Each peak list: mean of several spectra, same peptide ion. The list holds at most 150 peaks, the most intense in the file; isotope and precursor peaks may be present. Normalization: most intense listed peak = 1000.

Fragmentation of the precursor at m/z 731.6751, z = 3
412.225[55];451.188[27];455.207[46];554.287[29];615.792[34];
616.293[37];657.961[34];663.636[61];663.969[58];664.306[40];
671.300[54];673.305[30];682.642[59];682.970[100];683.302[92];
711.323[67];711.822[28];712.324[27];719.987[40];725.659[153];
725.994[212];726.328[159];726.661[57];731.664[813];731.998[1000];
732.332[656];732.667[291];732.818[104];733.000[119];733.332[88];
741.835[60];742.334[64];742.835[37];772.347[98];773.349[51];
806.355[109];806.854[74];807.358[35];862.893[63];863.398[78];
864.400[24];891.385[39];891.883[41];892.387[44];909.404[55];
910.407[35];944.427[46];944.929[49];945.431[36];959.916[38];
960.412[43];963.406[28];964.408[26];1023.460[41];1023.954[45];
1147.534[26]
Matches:
* FGTYLEHDIAHHTSGDHQK: 0.99
Molecular formula: C96H137N29O31
Theoretical neutral mass: 2192.0035 Da
Explained intensity: 92%
Cleavages seen: 14 of 18
Explained peaks: 412.225 y3, 671.300 y6, 772.347 y7, 909.404 y8, 455.207 y8++, 615.792 y11++, 673.305 y12++, 741.835 y13++, 806.355 y14++, 862.893 y15++, 944.427 y16++, 663.636 y17+++, 1023.460 y18++, 682.642 y18+++, 711.323 b6, 963.406 b8, 1147.534 b10, 891.385 b16++, 959.916 b17++, 451.188 b4-H2O, 725.659 p-H2O+++, 731.664 p+++, 616.293 y11++ M+1, 663.969 y17+++ M+1, 664.306 y17+++ M+2, 682.970 y18+++ M+1, 683.302 y18+++ M+2, 712.324 b6 M+1, 725.994 p-H2O+++ M+1, 726.328 p-H2O+++ M+2, 726.661 p-H2O+++ M+3, 731.998 p+++ M+1, 732.332 p+++ M+2, 732.667 p+++ M+3, 742.334 y13++ M+1, 742.835 y13++ M+2, 773.349 y7 M+1, 806.854 y14++ M+1, 807.358 y14++ M+2, 863.398 y15++ M+1, 891.883 b16++ M+1, 892.387 b16++ M+2, 910.407 y8 M+1, 944.929 y16++ M+1, 945.431 y16++ M+2, 960.412 b17++ M+1, 964.408 b8 M+1, 1023.954 y18++ M+1

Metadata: The material is from Zea mays. The peptide ions were fragmented by CID.